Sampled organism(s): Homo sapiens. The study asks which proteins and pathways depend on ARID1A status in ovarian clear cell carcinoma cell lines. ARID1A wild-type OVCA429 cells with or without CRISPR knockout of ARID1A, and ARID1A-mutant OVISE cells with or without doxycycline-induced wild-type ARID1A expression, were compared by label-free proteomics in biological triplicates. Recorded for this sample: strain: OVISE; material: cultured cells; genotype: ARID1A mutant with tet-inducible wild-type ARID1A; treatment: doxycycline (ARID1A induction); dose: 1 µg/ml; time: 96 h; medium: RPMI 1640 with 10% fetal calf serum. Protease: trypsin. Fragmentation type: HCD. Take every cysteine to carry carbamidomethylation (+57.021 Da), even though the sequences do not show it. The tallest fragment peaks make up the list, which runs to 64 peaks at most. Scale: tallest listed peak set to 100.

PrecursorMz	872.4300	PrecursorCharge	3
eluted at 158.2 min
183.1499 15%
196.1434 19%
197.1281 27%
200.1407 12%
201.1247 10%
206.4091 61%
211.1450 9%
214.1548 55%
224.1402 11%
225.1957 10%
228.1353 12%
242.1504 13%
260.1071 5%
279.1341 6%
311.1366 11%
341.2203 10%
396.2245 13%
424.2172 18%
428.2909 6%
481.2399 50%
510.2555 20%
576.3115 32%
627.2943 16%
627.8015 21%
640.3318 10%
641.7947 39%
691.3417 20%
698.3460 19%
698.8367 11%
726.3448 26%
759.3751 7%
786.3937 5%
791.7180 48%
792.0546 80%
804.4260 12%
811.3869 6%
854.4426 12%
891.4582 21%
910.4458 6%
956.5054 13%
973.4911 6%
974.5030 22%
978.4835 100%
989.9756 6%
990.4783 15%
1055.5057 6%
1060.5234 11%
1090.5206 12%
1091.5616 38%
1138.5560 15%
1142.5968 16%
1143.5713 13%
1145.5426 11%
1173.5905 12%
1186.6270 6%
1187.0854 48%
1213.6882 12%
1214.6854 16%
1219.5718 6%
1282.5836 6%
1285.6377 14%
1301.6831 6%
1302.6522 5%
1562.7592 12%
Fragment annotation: y5+ (576.3115) | y6+ +D (691.3417) | y7+ +I (804.4260) | y8+ +S (891.4582) | y9+ +S (978.4835) | y10+ +I (1091.5616) | y12+ +GH (1285.6377) | y15+ +GGY (1562.7592) | y19++ (989.9756) | y22++ +PTV (1138.5560) | y22+++ (759.3751) | y23++ +P (1187.0854) | b2+ +QI (242.1504) | y9-NH3++ (481.2399) | b2-H2O+ (224.1402) | a2+ (214.1548) | int LGG (228.1353) | int PPTVD (510.2555) | y19++ isotope (990.4783)
Match: QIPPTVDGMLGGYGHISSIDINSSR selected as M+1, probability 0.90
Mods: none
Calculated mass: 2613.2857 Da
Explained intensity: 41%
Order taken from the database: Q1-I2, P4-V6, D7-L10, G11-Y13, G14-H15, I21-R25